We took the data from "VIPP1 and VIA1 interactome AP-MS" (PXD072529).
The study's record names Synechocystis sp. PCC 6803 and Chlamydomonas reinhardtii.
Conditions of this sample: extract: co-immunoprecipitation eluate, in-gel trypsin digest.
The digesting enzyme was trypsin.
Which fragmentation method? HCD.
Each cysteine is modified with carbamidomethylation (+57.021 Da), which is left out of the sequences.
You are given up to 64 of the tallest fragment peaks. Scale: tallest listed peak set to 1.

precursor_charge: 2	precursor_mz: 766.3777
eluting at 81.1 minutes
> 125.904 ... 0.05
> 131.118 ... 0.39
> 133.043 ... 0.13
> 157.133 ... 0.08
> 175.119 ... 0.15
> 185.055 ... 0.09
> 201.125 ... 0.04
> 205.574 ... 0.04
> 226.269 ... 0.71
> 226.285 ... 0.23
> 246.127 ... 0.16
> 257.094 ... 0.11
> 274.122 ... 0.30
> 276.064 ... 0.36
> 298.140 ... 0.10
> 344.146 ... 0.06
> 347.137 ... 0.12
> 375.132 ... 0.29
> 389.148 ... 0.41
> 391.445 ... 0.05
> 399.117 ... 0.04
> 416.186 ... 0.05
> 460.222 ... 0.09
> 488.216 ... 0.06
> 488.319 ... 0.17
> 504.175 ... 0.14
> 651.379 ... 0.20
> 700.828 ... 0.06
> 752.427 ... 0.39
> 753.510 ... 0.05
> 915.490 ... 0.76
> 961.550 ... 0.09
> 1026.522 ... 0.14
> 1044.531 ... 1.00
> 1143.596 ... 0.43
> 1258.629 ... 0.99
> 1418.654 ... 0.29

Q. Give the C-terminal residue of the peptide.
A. The residue is arginine (R).

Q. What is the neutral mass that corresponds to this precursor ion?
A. Neutral mass: 1530.741 Da; formula: (m/z − 1.00728) × 2.

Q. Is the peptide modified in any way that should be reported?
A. Nope.

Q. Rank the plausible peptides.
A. ICDVEYTYSIIR
Reliability: secure, 99%

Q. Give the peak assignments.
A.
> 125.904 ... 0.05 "unknown"
> 131.118 ... 0.39 "unknown"
> 133.043 ... 0.13 "Imm-C(cam)"
> 157.133 ... 0.08 "unknown"
> 175.119 ... 0.15 "y1"
> 185.055 ... 0.09 "unknown"
> 201.125 ... 0.04 "unknown"
> 205.574 ... 0.04 "unknown"
> 226.269 ... 0.71 "unknown"
> 226.285 ... 0.23 "unknown"
> 246.127 ... 0.16 "a2"
> 257.094 ... 0.11 "unknown"
> 274.122 ... 0.30 "b2"
> 276.064 ... 0.36 "int(CD)"
> 298.140 ... 0.10 "unknown"
> 344.146 ... 0.06 "int(DVE)"
> 347.137 ... 0.12 "unknown"
> 375.132 ... 0.29 "int(CDV)"
> 389.148 ... 0.41 "b3"
> 391.445 ... 0.05 "unknown"
> 399.117 ... 0.04 "unknown"
> 416.186 ... 0.05 "unknown"
> 460.222 ... 0.09 "a4"
> 488.216 ... 0.06 "b4"
> 488.319 ... 0.17 "y4"
> 504.175 ... 0.14 "int(CDVE)"
> 651.379 ... 0.20 "y5"
> 700.828 ... 0.06 "y11-H2O^2"
> 752.427 ... 0.39 "y6"
> 753.510 ... 0.05 "unknown"
> 915.490 ... 0.76 "y7"
> 961.550 ... 0.09 "unknown"
> 1026.522 ... 0.14 "y8-H2O"
> 1044.531 ... 1.00 "y8"
> 1143.596 ... 0.43 "y9"
> 1258.629 ... 0.99 "y10"
> 1418.654 ... 0.29 "y11"